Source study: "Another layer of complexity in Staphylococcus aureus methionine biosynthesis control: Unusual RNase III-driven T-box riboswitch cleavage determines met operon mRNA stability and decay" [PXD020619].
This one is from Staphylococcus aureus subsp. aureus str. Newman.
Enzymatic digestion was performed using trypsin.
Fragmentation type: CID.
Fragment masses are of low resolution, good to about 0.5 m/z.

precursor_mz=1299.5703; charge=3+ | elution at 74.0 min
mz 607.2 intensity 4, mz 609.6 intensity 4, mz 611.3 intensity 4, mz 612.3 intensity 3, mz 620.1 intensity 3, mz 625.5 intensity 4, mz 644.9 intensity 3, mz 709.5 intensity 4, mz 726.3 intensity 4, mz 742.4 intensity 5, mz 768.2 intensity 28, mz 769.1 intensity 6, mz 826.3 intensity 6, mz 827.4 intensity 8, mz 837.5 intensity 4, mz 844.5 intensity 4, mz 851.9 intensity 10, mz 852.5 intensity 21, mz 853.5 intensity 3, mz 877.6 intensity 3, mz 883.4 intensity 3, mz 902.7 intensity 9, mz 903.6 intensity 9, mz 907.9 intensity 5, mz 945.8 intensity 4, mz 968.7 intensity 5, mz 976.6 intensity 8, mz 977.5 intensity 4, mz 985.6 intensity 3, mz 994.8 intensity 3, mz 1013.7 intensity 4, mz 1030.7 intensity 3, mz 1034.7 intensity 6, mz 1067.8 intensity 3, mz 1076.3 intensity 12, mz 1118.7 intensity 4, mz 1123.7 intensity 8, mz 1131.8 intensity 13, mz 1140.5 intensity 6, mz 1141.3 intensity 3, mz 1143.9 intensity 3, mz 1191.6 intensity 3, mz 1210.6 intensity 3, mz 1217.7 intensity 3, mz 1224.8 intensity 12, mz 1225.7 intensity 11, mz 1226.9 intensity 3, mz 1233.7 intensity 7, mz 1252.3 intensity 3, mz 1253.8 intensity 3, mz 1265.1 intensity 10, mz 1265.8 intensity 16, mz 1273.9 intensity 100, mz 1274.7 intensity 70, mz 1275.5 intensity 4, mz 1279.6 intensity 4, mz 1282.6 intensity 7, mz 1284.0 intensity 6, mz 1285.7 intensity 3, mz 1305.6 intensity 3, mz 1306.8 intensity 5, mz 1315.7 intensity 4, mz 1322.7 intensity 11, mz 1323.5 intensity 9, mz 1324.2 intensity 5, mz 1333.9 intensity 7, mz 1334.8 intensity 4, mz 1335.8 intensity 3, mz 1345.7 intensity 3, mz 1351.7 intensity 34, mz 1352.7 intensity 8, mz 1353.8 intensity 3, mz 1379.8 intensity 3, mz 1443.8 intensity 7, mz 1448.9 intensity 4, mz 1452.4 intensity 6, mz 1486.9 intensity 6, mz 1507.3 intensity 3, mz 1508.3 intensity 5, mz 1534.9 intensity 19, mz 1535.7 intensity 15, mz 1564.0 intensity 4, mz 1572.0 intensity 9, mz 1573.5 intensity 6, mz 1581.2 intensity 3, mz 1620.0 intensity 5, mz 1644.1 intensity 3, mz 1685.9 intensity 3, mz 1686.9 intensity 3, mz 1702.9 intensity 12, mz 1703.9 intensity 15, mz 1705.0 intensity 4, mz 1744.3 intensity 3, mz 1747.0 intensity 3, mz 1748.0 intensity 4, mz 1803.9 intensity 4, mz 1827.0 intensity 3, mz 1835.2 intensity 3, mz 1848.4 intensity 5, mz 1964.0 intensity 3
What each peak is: {"y23 2+": 1273.9, "b11": 1351.7, "y13 2+": 768.2, "y13": 1534.9, "y15 13C": 1703.9, "y13 13C": 1535.7, "y15": 1702.9, "y19 2+": 1076.3, "y11": 1322.7, "y15 2+": 851.9, "y16 2+": 902.7, "b9": 1123.7, "y8": 976.6, "b11 13C": 1352.7, "y16": 1803.9, "y5": 625.5, "b15 13C": 1748.0, "b12": 1448.9, "y15-NH3": 1685.9, "b15": 1747.0, "y15-NH3 13C": 1686.9}
Candidate: TTDYEKQEQEVPGLQSEMTPAPDC[Carbamidomethyl]GETSYQGHQR [good, 90%]
Molecular formula: C161H246N46O63S2; Calculated mass: 3895.6901 Da; Error: -0.3 ppm; Bond coverage: 10 of 33; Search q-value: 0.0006; From protein: Oxidoreductase, short chain dehydrogenase/reductase family protein (NWMN_2229, A0A0H3KEP6); Taxon: Staphylococcus aureus; Observed mass: 3895.689 Da